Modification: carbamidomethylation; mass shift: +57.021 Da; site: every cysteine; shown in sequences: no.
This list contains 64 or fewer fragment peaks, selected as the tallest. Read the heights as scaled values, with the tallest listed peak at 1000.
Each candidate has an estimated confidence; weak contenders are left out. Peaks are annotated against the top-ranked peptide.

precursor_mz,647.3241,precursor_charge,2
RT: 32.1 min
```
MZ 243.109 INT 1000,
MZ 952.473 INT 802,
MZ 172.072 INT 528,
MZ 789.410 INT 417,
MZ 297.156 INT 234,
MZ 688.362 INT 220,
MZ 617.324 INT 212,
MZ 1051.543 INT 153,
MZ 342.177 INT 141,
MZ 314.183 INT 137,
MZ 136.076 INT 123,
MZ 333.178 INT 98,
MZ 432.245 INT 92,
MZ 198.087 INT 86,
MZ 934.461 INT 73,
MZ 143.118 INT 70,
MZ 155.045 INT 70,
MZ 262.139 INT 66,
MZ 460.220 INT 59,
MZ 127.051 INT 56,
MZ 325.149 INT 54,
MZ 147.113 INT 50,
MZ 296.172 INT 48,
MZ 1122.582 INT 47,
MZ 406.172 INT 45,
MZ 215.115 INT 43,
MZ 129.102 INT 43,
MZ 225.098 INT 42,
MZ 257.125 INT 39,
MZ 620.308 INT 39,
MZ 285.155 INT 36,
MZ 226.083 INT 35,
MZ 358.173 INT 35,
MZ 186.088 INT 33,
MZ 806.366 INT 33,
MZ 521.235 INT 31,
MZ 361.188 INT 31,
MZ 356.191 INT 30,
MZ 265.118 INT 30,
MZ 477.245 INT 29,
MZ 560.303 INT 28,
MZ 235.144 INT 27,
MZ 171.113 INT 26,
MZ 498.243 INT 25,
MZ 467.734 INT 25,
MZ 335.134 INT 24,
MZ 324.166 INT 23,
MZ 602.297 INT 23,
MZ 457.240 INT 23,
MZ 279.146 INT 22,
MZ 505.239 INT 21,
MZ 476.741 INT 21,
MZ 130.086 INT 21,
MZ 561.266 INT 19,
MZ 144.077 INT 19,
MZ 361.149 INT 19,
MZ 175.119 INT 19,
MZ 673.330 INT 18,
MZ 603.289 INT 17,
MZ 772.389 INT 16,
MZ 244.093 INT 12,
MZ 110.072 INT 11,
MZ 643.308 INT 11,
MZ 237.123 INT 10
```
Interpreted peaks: y1 = 147.113 | y2 = 262.139 | y3 = 333.178 | y4 = 432.245 | y5 = 560.303 | y6 = 617.324 | y7 = 688.362 | y8 = 789.410 | y9 = 952.473 | y9^2+ = 476.741 | y10 = 1051.543 | y11 = 1122.582 | b2 = 172.072 | b3 = 243.109 | b4 = 342.177 | b5 = 505.239 | y1-H2O = 129.102 | y1-NH3 = 130.086 | y8-NH3 = 772.389 | y9-H2O = 934.461 | y9-H2O^2+ = 467.734 | b2-NH3 = 155.045 | b3-H2O = 225.098 | b3-NH3 = 226.083 | b4-H2O = 324.166 | b4-NH3 = 325.149 | a2 = 144.077 | a3 = 215.115 | a4 = 314.183 | a5 = 477.245 | internal AV-CO = 143.118 | internal AV = 171.113 | internal NA = 186.088 | internal YT-CO = 237.123 | internal AGQ = 257.125 | internal YT = 265.118 | internal NAV = 285.155 | internal AGQV = 356.191 | internal TAGQ = 358.173 | Y immonium = 136.076
Proposed sequence: GNAVYTAGQVADK
Certainty: 99%
Mods: none
Intensity explained: 84%
Bond coverage: 11 of 12
Order not fixed by the main ion series: G1-N2

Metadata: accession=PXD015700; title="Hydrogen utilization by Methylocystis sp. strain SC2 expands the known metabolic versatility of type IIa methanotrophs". The sample material stems from Methylocystis hydrogenophila. Experimental condition: strain: SC2; material: cells. The proteins were cleaved with trypsin. Source instrument: Q Exactive.